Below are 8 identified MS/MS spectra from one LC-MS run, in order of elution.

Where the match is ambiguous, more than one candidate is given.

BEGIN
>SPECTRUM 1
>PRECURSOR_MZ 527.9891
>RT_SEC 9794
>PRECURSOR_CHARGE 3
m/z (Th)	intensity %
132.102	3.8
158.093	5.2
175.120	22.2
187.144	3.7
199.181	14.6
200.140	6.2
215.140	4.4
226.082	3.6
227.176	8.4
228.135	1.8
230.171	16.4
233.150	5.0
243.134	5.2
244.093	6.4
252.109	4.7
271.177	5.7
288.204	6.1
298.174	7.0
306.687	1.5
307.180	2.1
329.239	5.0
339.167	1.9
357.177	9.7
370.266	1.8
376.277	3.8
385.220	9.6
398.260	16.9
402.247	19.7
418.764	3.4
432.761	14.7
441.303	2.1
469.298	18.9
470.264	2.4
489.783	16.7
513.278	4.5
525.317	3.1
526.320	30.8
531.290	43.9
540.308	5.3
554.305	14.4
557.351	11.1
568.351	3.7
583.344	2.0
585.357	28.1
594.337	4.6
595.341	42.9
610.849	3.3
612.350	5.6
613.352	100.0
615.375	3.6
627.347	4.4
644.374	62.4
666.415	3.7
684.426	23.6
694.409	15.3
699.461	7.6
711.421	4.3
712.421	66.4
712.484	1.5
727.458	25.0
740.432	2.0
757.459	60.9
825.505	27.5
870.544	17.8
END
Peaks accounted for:
158.093 y1-NH3
175.120 y1
199.181 internal IL-CO
200.140 internal NL-CO
215.140 internal LE-CO
226.082 internal EN-H2O
227.176 internal IL
228.135 internal NL
230.171 intact tag
243.134 internal LE
244.093 internal EN
271.177 y2-NH3
288.204 y2
339.167 internal LEN-H2O
357.177 internal LEN
370.266 a2
385.220 y3-NH3
398.260 b2
402.247 y3
441.303 a3
469.298 b3
470.264 internal LLEN
513.278 y4-H2O
526.320 b4
531.290 y4
585.357 a5
595.341 b5-H2O
613.352 b5
627.347 y5-NH3
644.374 y5
684.426 a6
694.409 b6-H2O
712.421 b6
740.432 y6-NH3
757.459 y6
825.505 b7
870.544 y7
Putative IDs:
#1 [TMT6plex]-PAAGSVILLENLR, 99%
Calculated monoisotopic mass: 1580.9453 Da | Matched intensity: 81% | Termini: one end was not made by the enzyme

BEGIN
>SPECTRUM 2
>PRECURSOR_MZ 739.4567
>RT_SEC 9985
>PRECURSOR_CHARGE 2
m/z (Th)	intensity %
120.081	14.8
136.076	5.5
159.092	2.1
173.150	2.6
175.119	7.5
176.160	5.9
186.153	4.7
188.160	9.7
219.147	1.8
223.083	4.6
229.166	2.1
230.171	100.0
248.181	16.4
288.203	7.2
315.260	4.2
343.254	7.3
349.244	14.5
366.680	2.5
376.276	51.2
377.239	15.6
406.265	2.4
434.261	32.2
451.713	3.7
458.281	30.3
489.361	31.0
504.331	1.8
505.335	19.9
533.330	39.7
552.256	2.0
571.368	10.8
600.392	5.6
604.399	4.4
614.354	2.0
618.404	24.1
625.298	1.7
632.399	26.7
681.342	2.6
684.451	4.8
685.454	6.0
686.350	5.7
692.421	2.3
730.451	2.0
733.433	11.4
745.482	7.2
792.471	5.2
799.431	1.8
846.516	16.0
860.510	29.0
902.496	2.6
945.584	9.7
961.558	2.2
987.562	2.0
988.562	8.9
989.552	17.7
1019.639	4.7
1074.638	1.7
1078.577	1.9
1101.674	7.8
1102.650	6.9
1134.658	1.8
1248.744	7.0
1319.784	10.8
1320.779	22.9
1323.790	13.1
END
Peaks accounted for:
120.081 F immonium
230.171 intact tag
349.244 a1
376.276 y1
377.239 b1
406.265 a2
434.261 b2
489.361 y2
505.335 a3
533.330 b3
600.392 y3-H2O
604.399 a4
618.404 y3
632.399 b4
730.451 precursor-H2O 2+
733.433 y4
745.482 b5
846.516 y5
860.510 b6
945.584 y6
961.558 a7
989.552 b7
1101.674 y8
Putative IDs:
#1 [TMT6plex]-FGVVLDEIK[TMT6plex], 99%
Calculated monoisotopic mass: 1476.8958 Da | Matched intensity: 66%

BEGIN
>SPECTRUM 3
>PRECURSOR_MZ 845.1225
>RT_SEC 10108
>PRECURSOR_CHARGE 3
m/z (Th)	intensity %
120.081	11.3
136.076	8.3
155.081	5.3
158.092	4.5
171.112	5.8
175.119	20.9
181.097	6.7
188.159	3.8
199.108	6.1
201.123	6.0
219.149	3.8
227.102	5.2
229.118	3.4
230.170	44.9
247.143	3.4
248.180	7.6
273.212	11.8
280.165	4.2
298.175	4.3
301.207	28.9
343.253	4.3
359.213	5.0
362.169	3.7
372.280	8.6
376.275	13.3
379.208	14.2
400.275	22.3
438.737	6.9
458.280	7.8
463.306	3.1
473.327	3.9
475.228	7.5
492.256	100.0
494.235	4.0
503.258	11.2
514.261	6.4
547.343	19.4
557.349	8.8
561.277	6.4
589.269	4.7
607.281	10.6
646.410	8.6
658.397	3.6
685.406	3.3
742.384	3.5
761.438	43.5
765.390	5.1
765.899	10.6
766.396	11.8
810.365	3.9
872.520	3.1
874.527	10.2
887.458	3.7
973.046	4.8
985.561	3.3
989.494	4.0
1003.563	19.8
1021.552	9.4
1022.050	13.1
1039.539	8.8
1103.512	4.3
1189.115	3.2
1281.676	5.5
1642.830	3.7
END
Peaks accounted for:
120.081 F immonium
136.076 Y immonium
155.081 internal GP
158.092 y1-NH3
171.112 internal PT-CO
175.119 y1
181.097 internal PT-H2O
199.108 internal PT
201.123 internal TV
219.149 internal VF-CO
227.102 internal EP
229.118 internal DL
230.170 intact tag
247.143 internal VF
273.212 a1
280.165 internal PTV-H2O
298.175 internal PTV
301.207 b1
362.169 internal FVD
372.280 a2
400.275 b2
438.737 y7 2+
475.228 y4-NH3
492.256 y4
503.258 y8 2+
514.261 internal DEIR
547.343 b3
607.281 y5
646.410 b4
761.438 b5
765.899 y13 2+
766.396 y13 2+ isotope
874.527 b6
985.561 b7-H2O
1003.563 b7
1021.552 b16 2+
1022.050 b16 2+ isotope
1103.512 y9-NH3
Putative IDs:
#1 [TMT6plex]-AVFVDLEPTVIDEIRN[Deamidated]GPYR, 90%
Calculated monoisotopic mass: 2532.3427 Da | Matched intensity: 78%

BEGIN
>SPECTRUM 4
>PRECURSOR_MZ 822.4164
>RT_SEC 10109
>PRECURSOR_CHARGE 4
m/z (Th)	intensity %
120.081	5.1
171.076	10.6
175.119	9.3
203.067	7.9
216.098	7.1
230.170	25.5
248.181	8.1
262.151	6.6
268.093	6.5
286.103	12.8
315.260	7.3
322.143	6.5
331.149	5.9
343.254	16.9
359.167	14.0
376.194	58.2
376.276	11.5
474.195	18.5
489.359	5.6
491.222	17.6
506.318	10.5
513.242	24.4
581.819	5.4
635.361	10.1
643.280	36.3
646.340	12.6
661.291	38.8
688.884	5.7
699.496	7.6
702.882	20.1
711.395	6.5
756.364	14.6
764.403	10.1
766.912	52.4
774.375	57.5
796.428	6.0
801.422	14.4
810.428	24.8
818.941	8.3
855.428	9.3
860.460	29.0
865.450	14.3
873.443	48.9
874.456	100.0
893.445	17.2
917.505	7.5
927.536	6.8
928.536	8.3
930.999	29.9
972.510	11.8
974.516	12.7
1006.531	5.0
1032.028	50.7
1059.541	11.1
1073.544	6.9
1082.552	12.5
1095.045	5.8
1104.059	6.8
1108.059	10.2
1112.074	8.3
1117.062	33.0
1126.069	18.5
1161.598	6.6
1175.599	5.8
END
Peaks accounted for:
175.119 y1
203.067 internal SD
216.098 internal QS
230.170 intact tag
262.151 y2
315.260 a1
343.254 b1
359.167 y3-NH3
376.194 y3
474.195 y4-NH3
491.222 y4
506.318 b2
581.819 b7 2+
635.361 b3
646.340 b8 2+
661.291 y6-CH4SO
702.882 b9 2+
764.403 b4
766.912 b10 2+
774.375 y7-CH4SO
801.422 b11-H2O 2+
810.428 b11 2+
865.450 b12-H2O 2+
873.443 y8-CH4SO
874.456 b12 2+
893.445 b5
930.999 b13 2+
972.510 y9-CH4SO
974.516 b14 2+
1006.531 b6
1032.028 b15 2+
1059.541 y10-CH4SO
1073.544 b16-H2O 2+
1082.552 b16 2+
1117.062 b17-H2O 2+
1126.069 b17 2+
1175.599 b18 2+
Putative IDs:
#1 [TMT6plex]-LYEEEIRELQSQISDTSVVLSM[Oxidation]DNSR, 99%
Calculated monoisotopic mass: 3285.6238 Da | Matched intensity: 75% | Termini: one end was not made by the enzyme

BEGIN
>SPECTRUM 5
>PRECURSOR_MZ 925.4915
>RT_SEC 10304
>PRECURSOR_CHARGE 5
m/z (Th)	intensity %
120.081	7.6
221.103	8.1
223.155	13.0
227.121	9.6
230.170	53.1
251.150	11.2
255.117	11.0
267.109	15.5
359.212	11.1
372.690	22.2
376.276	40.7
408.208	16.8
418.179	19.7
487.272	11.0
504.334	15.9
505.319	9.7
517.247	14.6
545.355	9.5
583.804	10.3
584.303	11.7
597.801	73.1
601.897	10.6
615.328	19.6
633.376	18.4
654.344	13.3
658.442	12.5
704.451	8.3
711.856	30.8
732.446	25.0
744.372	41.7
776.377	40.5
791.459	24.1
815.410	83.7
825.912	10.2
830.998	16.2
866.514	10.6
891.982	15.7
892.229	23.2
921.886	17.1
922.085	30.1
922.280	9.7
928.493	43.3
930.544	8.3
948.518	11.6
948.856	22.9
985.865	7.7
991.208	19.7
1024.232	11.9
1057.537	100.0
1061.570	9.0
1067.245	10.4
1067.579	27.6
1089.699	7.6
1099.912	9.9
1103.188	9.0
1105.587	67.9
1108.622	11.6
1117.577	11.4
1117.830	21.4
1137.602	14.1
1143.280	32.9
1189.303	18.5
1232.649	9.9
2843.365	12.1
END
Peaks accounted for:
223.155 internal HI-CO
230.170 intact tag
251.150 internal HI
267.109 internal EH
359.212 b1
376.276 y1
487.272 b2
504.334 y2
545.355 y5 2+
597.801 b8 2+
601.897 y6 2+
615.328 b3
633.376 y3
654.344 b9 2+
658.442 y7 2+
711.856 b10 2+
732.446 y4
744.372 b4
776.377 b11 2+
791.459 y16 3+
815.410 b5
825.912 b12 2+
830.998 y10 2+
866.514 y11 2+
928.493 b6
930.544 y12 2+
948.518 y20 3+
948.856 y20 3+ isotope
991.208 y21 3+
1024.232 y22 3+
1057.537 b7
1067.245 y23 3+
1067.579 y23 3+ isotope
1089.699 y5
1105.587 y24 3+
1108.622 y15 2+
1143.280 y25 3+
Putative IDs:
#1 [TMT6plex]-EQQEAIEHIDEVQNEIDRLNEQASEEILK[TMT6plex]VEQK[TMT6plex] selected as M+2, 95%
Calculated monoisotopic mass: 4620.4127 Da | Matched intensity: 73%

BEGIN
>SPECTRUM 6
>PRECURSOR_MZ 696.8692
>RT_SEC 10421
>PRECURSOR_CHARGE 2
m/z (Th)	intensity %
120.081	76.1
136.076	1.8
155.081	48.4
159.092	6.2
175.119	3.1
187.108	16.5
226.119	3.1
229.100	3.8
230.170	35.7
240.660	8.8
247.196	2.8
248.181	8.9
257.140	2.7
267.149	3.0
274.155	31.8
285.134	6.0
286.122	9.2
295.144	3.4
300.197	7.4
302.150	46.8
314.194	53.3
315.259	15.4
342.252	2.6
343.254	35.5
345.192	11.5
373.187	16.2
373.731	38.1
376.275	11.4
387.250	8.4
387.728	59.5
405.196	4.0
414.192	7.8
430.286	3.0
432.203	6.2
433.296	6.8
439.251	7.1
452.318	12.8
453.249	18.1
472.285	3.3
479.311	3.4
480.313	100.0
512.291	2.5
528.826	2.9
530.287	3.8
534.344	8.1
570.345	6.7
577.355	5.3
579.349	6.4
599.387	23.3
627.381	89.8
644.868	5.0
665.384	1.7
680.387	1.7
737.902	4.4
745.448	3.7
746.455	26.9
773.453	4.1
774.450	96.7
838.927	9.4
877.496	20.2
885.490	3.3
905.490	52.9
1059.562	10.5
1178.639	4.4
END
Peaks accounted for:
120.081 F immonium
155.081 internal PG
187.108 y2
229.100 internal MP
230.170 intact tag
257.140 internal HF-CO
267.149 internal FF-CO
285.134 internal HF
286.122 internal MPG
295.144 internal FF
302.150 internal PGF
315.259 a1
343.254 b1
373.187 y4-H2O
432.203 internal HFF
452.318 a2
453.249 b5 2+
480.313 b2
530.287 b7 2+
599.387 a3
627.381 b3
746.455 a4
774.450 b4
877.496 a5
905.490 b5
1059.562 b7
Putative IDs:
#1 [TMT6plex]-LHFFMPGFAP, 99%
Calculated monoisotopic mass: 1391.7263 Da | Matched intensity: 68% | Termini: one end was not made by the enzyme

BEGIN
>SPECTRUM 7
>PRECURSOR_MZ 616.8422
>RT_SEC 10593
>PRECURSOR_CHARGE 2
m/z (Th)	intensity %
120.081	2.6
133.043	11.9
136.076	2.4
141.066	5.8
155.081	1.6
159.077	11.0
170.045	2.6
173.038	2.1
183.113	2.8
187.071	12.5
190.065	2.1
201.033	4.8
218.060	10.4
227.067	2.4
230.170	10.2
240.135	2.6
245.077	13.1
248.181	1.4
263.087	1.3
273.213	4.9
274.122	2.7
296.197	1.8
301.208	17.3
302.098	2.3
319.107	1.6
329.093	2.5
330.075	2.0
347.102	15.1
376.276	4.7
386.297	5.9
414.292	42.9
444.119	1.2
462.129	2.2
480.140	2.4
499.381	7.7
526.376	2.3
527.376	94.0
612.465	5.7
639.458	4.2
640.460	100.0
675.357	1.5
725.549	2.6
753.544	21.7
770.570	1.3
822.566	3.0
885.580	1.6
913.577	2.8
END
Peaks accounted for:
133.043 C(cam) immonium
159.077 internal GE-CO
187.071 internal GE
190.065 internal C[Carbamidomethyl]G-CO
218.060 internal C[Carbamidomethyl]G
230.170 intact tag
245.077 y2-H2O
263.087 y2
273.213 a1
274.122 internal LC[Carbamidomethyl]
301.208 b1
302.098 y3-H2O
329.093 internal C[Carbamidomethyl]GE-H2O
347.102 internal C[Carbamidomethyl]GE
386.297 a2
414.292 b2
462.129 y4-H2O
480.140 y4
499.381 a3
527.376 b3
612.465 a4
640.460 b4
725.549 a5
753.544 b5
885.580 a6
913.577 b6
Putative IDs:
#1 [TMT6plex]-ALLLLC[Carbamidomethyl]GED, 99%
Calculated monoisotopic mass: 1231.6685 Da | Matched intensity: 88% | Termini: one end was not made by the enzyme

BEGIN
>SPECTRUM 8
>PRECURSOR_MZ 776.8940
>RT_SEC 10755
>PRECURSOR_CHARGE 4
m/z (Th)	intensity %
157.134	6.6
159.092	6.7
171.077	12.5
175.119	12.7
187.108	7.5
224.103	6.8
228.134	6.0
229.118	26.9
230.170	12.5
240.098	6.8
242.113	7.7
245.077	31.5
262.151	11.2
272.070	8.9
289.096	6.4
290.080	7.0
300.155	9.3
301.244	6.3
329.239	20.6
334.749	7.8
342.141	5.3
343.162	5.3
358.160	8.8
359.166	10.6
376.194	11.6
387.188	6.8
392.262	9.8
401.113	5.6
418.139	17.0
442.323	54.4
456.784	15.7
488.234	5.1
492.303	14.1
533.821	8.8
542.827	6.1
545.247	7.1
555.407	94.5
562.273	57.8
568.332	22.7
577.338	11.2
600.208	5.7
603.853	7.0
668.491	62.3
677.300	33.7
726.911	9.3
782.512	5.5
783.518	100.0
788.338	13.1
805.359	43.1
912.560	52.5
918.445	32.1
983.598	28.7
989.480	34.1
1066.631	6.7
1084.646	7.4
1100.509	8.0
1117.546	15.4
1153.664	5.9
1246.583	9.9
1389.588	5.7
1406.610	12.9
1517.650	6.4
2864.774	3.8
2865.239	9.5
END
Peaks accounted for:
159.092 W immonium
175.119 y1
228.134 internal VQ
229.118 internal LD
230.170 intact tag
245.077 internal DE
262.151 y2
272.070 internal C[Carbamidomethyl]E-H2O
289.096 internal QC[Carbamidomethyl]
290.080 internal C[Carbamidomethyl]E
300.155 internal ALD
301.244 a1
329.239 b1
343.162 internal DVQ
358.160 internal LDE
359.166 y3-NH3
376.194 y3
387.188 internal SALD
418.139 internal QC[Carbamidomethyl]E
442.323 b2
545.247 y4-NH3
555.407 b3
562.273 y4
668.491 b4
677.300 y5
783.518 b5
788.338 y6-NH3
805.359 y6
912.560 b6
918.445 y7
983.598 b7
989.480 y8
1066.631 b8-H2O
1084.646 b8
1100.509 y9-NH3
1117.546 y9
1153.664 b9-H2O
1246.583 y10
1389.588 y11-NH3
1406.610 y11
1517.650 y12-NH3
Putative IDs:
#1 [TMT6plex]-VLILDEATSALDVQC[Carbamidomethyl]EQALQDWNSR selected as M+1, 98%
Calculated monoisotopic mass: 3102.5495 Da | Matched intensity: 82%

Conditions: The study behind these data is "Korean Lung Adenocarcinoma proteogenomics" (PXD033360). organism=Homo sapiens. Sample conditions: material: lung tissue; clinical group: never-smoker lung adenocarcinoma without EGFR or ALK alteration; extract: tryptic peptides, high-pH reversed-phase fraction, global proteome; fraction: 12. The protease used was trypsin. The instrument in this experiment was Q Exactive; ions were fragmented by HCD.